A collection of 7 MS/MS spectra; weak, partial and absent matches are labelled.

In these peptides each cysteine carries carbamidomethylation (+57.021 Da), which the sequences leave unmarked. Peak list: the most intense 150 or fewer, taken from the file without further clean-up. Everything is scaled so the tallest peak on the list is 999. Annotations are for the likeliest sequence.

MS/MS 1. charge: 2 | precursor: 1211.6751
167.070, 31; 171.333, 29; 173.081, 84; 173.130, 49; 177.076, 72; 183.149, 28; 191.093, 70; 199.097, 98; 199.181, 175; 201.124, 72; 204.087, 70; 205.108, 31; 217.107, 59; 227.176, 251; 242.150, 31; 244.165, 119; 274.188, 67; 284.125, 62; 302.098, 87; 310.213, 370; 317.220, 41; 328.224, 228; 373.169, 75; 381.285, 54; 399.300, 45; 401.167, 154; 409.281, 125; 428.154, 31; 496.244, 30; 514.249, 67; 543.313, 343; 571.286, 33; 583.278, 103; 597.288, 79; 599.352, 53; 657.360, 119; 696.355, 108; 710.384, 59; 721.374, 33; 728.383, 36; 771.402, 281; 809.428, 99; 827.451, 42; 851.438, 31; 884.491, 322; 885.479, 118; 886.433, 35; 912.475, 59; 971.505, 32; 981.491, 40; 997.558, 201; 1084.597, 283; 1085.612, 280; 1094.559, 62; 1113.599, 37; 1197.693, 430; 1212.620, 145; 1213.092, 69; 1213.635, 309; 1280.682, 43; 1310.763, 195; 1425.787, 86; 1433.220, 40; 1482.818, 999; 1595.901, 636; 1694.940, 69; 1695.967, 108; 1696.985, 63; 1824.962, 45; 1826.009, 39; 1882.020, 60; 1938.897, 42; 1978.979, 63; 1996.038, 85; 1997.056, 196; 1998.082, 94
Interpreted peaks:
  173.130 internal TV-CO
  199.181 a2
  201.124 internal TV
  227.176 b2
  284.125 internal PEG
  302.098 internal N(deam)GE
  310.213 b3-H2O
  317.220 y3
  328.224 b3
  401.167 internal VN(deam)GE
  409.281 b4-H2O
  543.313 y5
  657.360 y6
  710.384 b7-H2O
  728.383 b7
  771.402 y7
  827.451 b8
  884.491 y8
  997.558 b10
  1084.597 y10
  1094.559 b11-H2O
  1197.693 y11
  1310.763 y12
  1425.787 b14
  1482.818 y14
  1595.901 y15
  1996.038 y19
  1997.056 y19 isotope
Plausible peptides:
* IITVN(deam)GEVLGDILSILNNPEGIK (leaning, 70%)
Measured neutral mass: 2421.336 Da

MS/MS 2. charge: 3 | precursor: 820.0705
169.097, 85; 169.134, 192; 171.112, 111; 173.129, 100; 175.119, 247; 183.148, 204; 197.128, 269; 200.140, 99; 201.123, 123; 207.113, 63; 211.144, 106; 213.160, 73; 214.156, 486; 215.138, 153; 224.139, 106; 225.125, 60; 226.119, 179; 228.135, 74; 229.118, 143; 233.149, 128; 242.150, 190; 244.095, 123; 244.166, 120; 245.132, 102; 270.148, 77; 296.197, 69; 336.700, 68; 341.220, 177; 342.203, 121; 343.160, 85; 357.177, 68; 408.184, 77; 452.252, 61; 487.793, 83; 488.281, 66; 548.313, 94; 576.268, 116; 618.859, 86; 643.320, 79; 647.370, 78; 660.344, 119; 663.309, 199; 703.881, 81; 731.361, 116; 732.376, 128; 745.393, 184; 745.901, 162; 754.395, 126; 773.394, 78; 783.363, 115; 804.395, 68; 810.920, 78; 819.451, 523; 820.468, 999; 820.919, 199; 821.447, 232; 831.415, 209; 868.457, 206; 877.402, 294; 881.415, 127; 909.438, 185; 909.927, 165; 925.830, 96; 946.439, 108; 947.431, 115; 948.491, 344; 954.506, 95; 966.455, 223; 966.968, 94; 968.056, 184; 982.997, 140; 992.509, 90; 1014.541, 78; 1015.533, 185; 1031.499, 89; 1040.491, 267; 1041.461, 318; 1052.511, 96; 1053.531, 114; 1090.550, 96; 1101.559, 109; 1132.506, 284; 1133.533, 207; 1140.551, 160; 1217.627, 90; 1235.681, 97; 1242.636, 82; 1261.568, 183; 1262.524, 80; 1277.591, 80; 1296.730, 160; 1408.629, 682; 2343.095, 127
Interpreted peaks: no ion series assigned
Plausible peptides: not identified
Measured neutral mass: 2457.190 Da

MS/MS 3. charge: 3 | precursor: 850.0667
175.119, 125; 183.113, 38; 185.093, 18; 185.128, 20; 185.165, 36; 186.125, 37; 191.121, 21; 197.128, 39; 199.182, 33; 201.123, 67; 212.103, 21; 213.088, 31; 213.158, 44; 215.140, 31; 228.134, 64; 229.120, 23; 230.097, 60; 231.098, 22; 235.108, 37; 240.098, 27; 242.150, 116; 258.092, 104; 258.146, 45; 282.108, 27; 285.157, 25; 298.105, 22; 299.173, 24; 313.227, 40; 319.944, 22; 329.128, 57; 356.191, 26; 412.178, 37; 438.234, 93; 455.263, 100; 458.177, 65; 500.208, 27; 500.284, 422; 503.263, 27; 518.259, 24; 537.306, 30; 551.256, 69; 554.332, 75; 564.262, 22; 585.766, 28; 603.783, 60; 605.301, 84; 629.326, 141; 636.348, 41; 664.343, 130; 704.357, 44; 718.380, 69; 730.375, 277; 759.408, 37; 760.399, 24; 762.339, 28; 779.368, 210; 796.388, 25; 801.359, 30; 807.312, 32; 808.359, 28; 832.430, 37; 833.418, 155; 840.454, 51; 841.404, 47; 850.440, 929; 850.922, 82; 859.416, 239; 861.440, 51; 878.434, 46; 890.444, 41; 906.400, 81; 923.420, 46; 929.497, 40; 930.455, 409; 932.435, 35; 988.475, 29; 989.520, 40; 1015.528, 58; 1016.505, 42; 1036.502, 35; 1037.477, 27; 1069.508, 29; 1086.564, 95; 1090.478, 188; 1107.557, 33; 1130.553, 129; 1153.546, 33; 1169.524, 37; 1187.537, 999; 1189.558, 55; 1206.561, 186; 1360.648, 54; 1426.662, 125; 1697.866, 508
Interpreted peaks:
  175.119 y1
  185.093 internal DP-CO
  197.128 internal PV
  201.123 internal VE-CO
  213.088 internal DP
  228.134 internal GIG
  229.120 internal VE
  230.097 internal PC-CO
  231.098 internal ET
  235.108 internal FS
  242.150 b3
  258.092 internal PC
  285.157 internal AVN
  329.128 internal PCA
  356.191 internal AAVN
  438.234 b5-NH3
  455.263 b5
  500.284 y4
  537.306 b6-NH3
  554.332 b6
  629.326 y5
  730.375 y6
  841.404 y7-H2O
  859.416 y7
  930.455 y8
  1090.478 y9
  1169.524 y10-H2O
  1187.537 y10
Plausible peptides:
* VAAVNVNGIGDFSDPCAETEPVER picked at isotope +2 (tentative, 50%)
* VAAVNVN(deam)GIGDFSDPCAETEPVER picked at isotope +1 (doubtful, 35%)
A deamidated peptide is hard to tell from a heavier isotope of the unmodified one.
Measured neutral mass: 2547.178 Da (M+2 peak)

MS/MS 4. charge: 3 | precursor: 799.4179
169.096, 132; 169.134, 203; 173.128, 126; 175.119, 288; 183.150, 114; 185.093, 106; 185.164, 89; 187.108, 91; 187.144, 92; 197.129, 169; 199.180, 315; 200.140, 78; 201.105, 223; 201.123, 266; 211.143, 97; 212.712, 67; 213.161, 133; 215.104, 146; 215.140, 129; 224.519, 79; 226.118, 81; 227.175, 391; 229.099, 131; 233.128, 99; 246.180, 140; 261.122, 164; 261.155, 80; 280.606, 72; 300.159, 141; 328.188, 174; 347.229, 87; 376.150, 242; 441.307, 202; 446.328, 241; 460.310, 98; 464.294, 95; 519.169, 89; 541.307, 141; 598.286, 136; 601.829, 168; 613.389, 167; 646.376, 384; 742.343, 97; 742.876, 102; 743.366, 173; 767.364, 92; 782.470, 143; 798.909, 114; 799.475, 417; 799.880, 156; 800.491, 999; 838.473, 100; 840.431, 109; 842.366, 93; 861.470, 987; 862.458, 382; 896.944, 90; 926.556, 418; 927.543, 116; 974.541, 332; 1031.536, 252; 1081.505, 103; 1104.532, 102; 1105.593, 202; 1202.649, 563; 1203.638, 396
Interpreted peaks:
  199.180 a2
  227.175 b2
  246.180 y2
  347.229 y3
  376.150 internal PYD
  441.307 b4
  460.310 y4
  601.829 y11++
  646.376 y6
  861.470 y8
  974.541 y9
  1031.536 b9
  1105.593 y10
  1202.649 y11
Plausible peptides:
* LLITTNPYDYPMISQGEITVK (confident, 99%)
Chemical formula: C109H174N24O34S | Bonds covered: 11 of 20 | Measured neutral mass: 2395.232 Da

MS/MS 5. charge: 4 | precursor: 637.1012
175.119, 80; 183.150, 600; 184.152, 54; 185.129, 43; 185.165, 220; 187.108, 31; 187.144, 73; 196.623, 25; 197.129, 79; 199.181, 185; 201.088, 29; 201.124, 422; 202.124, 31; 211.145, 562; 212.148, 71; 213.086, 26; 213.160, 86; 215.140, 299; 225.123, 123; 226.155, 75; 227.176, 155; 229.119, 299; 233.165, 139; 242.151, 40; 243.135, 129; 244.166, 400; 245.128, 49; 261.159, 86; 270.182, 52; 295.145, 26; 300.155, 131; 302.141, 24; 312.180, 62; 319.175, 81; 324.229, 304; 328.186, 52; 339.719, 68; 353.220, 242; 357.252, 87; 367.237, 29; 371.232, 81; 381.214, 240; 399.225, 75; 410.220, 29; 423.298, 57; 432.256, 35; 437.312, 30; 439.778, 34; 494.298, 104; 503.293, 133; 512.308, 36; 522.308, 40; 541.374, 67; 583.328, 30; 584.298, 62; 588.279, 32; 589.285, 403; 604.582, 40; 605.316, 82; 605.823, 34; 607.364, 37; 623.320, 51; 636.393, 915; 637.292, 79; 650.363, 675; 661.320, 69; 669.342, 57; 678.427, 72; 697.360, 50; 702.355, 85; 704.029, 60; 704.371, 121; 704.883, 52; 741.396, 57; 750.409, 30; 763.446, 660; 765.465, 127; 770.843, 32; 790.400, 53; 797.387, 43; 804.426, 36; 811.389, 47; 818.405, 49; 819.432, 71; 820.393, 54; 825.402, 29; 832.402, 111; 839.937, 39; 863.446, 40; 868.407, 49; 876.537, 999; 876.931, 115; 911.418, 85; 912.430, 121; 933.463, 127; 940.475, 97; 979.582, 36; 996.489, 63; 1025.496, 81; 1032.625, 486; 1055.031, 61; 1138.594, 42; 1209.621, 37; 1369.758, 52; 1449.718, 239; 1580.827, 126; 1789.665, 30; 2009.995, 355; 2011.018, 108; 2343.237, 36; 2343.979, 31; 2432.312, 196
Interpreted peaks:
  183.150 a2
  184.152 a2 isotope
  211.145 b2
  212.148 b2 isotope
  226.155 y2-H2O
  244.166 y2
  270.182 internal LVG
  324.229 b3
  339.719 y6++
  357.252 y3
  371.232 internal LVGT
  423.298 internal PILV
  437.312 b4
  439.778 y8++
  541.374 y5
  583.328 y10++
  584.298 y15+++
  678.427 y6
  741.396 y20+++
  765.465 y7
  979.582 y9
  996.489 y18-H2O++
  1055.031 y19++
  1369.758 y12
  2009.995 y18
  2432.312 y22
Plausible peptides:
* IPILVGTTN(deam)HEFGWTLSHAILPK (leaning, 80%)
Measured neutral mass: 2544.376 Da

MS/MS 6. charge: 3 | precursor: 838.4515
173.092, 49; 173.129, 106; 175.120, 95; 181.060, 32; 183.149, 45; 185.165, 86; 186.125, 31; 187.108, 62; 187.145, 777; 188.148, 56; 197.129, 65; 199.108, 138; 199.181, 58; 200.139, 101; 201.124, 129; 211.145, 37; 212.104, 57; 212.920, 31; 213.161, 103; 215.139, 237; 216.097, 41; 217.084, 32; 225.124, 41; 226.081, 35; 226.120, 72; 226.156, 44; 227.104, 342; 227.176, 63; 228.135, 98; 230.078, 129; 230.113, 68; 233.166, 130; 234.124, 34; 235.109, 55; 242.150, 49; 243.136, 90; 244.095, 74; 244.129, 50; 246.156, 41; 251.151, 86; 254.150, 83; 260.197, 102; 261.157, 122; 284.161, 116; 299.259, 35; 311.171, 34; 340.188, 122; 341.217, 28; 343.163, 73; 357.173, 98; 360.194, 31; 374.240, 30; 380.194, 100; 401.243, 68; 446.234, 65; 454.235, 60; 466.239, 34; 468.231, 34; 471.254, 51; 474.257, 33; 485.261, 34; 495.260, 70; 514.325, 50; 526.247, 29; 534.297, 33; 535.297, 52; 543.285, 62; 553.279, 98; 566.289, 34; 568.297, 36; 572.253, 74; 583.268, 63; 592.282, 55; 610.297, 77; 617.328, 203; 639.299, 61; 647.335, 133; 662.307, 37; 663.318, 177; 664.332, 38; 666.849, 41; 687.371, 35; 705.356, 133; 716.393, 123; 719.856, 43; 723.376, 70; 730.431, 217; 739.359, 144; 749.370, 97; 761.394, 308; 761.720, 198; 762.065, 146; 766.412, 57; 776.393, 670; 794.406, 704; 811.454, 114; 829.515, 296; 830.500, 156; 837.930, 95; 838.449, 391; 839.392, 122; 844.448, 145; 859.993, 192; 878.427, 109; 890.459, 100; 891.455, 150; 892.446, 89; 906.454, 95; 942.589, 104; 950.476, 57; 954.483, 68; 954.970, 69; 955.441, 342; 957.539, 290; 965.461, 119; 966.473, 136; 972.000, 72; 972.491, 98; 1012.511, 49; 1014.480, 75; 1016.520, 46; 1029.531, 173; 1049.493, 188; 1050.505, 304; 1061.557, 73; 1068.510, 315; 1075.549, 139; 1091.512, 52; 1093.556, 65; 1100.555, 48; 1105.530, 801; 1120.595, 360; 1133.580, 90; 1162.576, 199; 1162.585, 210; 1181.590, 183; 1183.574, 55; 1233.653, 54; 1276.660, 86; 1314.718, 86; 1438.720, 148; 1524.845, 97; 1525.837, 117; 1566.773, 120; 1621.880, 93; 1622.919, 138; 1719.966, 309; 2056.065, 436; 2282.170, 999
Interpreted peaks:
  251.151 b2
  260.197 y2
  340.188 internal PIE
  380.194 b3
  446.234 b8++
  534.297 internal PPPIE
  535.297 internal PPPIE isotope
  543.285 b10++
  705.356 b6-H2O
  719.856 b13-H2O++
  723.376 b6
  730.431 y6
  766.412 a7
  776.393 b7-H2O
  794.406 b7
  811.454 y14++
  829.515 y7
  859.993 y15++
  891.455 b8
  942.589 y8
  1314.718 y11
  1438.720 b13-H2O
  1524.845 y13
  1525.837 y13 isotope
  1621.880 y14
Plausible peptides:
* IHELETAPPPIEENIVIEEVLK picked at isotope +1 (fairly confident, 85%)
Chemical formula: C114H186N26O37 | Bonds covered: 12 of 21 | Measured neutral mass: 2512.333 Da (M+1 peak)

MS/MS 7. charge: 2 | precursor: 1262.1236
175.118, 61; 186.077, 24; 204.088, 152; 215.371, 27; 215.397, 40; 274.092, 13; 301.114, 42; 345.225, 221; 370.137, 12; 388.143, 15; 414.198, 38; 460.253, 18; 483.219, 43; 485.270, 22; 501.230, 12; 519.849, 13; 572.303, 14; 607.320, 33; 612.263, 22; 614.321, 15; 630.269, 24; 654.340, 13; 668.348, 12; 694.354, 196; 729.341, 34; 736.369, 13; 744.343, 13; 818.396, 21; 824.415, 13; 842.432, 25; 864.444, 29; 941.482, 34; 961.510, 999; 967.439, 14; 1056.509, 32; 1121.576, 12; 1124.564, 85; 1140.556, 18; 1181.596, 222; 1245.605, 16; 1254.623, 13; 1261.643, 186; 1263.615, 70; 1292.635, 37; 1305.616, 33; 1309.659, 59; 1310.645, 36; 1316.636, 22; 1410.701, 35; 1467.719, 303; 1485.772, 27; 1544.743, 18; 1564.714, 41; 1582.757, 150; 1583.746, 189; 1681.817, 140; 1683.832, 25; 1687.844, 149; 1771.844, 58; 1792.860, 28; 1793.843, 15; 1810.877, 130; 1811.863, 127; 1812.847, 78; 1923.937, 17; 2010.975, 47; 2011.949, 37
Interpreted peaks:
  175.118 y1
  301.114 internal N(deam)GQ
  345.225 y3
  388.143 internal N(deam)GQS
  414.198 internal LN(deam)GQ
  460.253 y4
  607.320 y5
  694.354 y6
  824.415 b8-H2O
  842.432 b8
  864.444 y8
  941.482 b9
  961.510 y9
  1056.509 b10
  1124.564 y10
  1181.596 y11
  1292.635 y12-NH3
  1309.659 y12
  1410.701 y13
  1467.719 y14
  1544.743 b15-H2O
  1564.714 y15-H2O
  1582.757 y15
  1681.817 y16
  1792.860 y17-H2O
  1810.877 y17
  1923.937 y18
  2010.975 y19
Plausible peptides:
* VLN(deam)GQSIEVDGTQGYPGLSFDGIR (fairly confident, 90%)
Chemical formula: C110H171N29O39 | Bonds covered: 17 of 23 | Measured neutral mass: 2522.233 Da

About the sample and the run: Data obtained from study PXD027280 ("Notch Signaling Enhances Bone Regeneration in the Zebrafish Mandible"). The sample was taken from Danio rerio. Cleaved with trypsin. Note that the instrument was Q Exactive HF. Peaks come from MaxQuant's processed lists, in which most multiply charged fragments are given as 1+.